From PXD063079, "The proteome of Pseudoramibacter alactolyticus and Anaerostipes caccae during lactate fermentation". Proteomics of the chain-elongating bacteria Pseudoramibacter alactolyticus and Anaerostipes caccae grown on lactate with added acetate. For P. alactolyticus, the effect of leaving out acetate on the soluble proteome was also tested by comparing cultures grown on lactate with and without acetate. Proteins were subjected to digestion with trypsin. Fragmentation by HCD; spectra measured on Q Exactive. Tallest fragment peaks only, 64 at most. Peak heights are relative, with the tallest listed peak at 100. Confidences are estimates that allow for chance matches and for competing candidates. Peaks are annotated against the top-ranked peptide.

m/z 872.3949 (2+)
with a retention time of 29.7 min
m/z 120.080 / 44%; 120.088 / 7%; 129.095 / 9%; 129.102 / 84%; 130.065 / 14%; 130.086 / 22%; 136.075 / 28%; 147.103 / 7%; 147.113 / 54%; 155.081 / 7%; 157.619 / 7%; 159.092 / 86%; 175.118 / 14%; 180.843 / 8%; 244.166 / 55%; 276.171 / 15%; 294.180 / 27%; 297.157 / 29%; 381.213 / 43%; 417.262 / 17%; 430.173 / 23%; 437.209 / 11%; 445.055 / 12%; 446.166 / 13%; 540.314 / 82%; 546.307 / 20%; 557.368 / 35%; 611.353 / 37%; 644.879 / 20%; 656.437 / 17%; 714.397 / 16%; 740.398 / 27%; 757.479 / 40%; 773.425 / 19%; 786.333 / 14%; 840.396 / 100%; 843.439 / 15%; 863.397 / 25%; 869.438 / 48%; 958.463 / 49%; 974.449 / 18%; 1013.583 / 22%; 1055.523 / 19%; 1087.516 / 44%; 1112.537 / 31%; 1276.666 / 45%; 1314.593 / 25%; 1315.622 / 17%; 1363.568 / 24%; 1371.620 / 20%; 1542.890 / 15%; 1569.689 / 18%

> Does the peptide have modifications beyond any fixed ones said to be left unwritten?
No, none to report.

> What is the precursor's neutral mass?
1742.775 Da, obtained as 2 × (m/z − 1.00728).

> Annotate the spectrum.
y1 +K (147.11), y2 +P (244.17), y5 +PAQ (540.31), y6 +A (611.35), y7 +E (740.40), y8 +E (869.44), y9 +W (1055.52), y10 +G (1112.54), y12 +SD (1314.59), y13 +G (1371.62), b4 (430.17), y1-H2O (129.10), y1-NH3 (130.09), internal PAQ (297.16), internal DWGS (446.17), imm. W (159.09)

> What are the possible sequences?
  ADWGSDGWEEAPAQPK	90%

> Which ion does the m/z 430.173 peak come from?
Peak m/z 430.173 -> b4: the first 4 residues (ADWG), charge 1+.